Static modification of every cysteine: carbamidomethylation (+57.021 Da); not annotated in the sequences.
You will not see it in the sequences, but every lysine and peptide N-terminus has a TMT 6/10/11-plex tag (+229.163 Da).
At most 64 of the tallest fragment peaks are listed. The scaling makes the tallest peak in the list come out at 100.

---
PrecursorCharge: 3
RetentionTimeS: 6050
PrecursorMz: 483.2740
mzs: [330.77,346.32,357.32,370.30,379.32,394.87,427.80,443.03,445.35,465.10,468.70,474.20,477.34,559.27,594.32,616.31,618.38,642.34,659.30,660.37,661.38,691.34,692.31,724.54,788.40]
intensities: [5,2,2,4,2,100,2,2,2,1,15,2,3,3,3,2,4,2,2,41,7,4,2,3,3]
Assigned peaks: 594.32 = y5, 691.34 = y6 +P, 788.40 = y7 +P, 394.87 = y7(2+), 445.35 = y8(2+) +T, 559.27 = b3 +SEI, 660.37 = b4 +T, 427.80 = b6(2+) +PP, 642.34 = b4-H2O, 370.30 = b5-H2O(2+), 661.38 = b4 13C, 692.31 = y6 13C
Assignment: SEITPPPPQPR
Confidence: 90%
Modifications: only the fixed ones | Precursor mass error: -2.2 ppm | Cleavages seen: 4 of 10 | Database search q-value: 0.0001 | Species: Rattus norvegicus | Observed mass: 1446.800 Da | Order not fixed by the main ion series: S1-I3, P7-R11

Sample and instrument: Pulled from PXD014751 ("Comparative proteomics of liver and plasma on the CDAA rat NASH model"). This sample is of Rattus norvegicus origin. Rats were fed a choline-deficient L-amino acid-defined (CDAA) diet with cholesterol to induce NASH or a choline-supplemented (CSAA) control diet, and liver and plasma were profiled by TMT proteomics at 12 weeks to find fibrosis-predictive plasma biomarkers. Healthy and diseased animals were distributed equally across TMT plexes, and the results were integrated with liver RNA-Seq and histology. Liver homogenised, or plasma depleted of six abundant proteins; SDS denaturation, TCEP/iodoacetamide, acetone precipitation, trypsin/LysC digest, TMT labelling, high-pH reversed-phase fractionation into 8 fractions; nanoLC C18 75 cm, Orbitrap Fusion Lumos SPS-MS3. The sample: strain: Han Wistar (RjHan:WI); time: 12 weeks on diet; diet: CDAA and CSAA animals mixed in one TMT plex. The proteins underwent trypsin digestion. Tandem mass spectra were obtained on Orbitrap Fusion Lumos by means of CID fragmentation. Fragment tolerance: 0.5 m/z.